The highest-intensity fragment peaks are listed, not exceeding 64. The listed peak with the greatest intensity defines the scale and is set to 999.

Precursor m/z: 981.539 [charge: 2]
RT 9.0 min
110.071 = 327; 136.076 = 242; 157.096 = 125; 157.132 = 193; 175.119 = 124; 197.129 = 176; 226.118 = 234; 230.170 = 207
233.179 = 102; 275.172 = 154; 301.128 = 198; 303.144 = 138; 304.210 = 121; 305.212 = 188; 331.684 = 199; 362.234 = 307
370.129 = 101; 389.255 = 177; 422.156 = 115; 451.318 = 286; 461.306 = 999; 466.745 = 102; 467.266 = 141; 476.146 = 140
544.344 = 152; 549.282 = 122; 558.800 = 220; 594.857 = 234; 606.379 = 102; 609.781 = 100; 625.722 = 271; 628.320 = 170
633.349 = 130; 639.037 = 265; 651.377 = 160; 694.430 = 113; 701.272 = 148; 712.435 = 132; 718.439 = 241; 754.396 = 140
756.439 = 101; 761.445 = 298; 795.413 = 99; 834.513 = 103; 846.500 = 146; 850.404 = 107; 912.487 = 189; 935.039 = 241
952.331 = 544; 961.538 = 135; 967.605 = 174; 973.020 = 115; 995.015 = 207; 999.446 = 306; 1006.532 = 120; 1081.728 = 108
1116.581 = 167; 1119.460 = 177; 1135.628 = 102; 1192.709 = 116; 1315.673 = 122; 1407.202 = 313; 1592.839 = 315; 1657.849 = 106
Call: [TMTpro]-GVVSAQC[Carbamidomethyl]PFGGFK[TMTpro]
Confidence: 99%
Lower-ranked matches: none
Molecular formula: C77[13C]14H142N18[15N]4O23S
Matched intensity: 25%
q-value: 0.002
From protein: Aldehyde dehydrogenase 1A1 (ALDH1A1, P00352)
Measured neutral mass: 1961.063 Da
Termini: one end was not made by the enzyme
Interpreted peaks:
mz,ion
451.318,y1 +K[TMTpro]
712.435,y4 +GGF
1116.581,y7 +C[Carbamidomethyl]PF
558.800,y7(2+)
1315.673,y9 +AQ
362.234,b1 +[TMTpro]-G
461.306,b2 +V
718.439,b5 +VSA
846.500,b6 +Q
1006.532,b7 +C[Carbamidomethyl]
973.020,p-NH3(2+)
305.212,intact tag

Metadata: The specimen is from Homo sapiens. The protein sample was treated with trypsin for digestion. Which instrument and fragmentation? Orbitrap Astral and HCD.